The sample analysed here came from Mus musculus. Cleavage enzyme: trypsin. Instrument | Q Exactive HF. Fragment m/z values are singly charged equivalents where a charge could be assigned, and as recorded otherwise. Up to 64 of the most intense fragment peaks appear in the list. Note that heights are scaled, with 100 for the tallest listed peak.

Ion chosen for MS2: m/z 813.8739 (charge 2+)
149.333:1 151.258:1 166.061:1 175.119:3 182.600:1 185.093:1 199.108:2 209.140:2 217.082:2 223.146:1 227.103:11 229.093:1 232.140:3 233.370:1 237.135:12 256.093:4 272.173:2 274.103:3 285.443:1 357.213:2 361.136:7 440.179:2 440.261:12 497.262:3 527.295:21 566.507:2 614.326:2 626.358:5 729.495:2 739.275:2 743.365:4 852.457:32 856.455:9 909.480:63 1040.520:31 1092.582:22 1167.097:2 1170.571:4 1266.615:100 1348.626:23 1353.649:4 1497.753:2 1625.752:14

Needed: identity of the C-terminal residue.
R (arginine).

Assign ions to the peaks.
175.12: y1+; 272.17: y2+; 440.26: y4+; 527.30: y5+; 626.36: y6+; 852.46: y8+; 909.48: y9+; 1040.52: y10+; 1266.62: y12+; 1353.65: y13+; 274.10: b3+; 361.14: b4+; 256.09: b3-H2O+; 440.18: b5-H2O+; 185.09: SP internal; 199.11: PE-CO internal; 217.08: SE internal; 227.10: PE internal

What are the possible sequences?
GSESPEMGPEVSPAPR
Confidence: 0.99

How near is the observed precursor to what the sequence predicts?
The mass error is -1.4 ppm, as the calculated m/z is 813.8750.

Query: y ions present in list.
y1, y2, y4, y5, y6, y8, y9, y10, y12 and y13.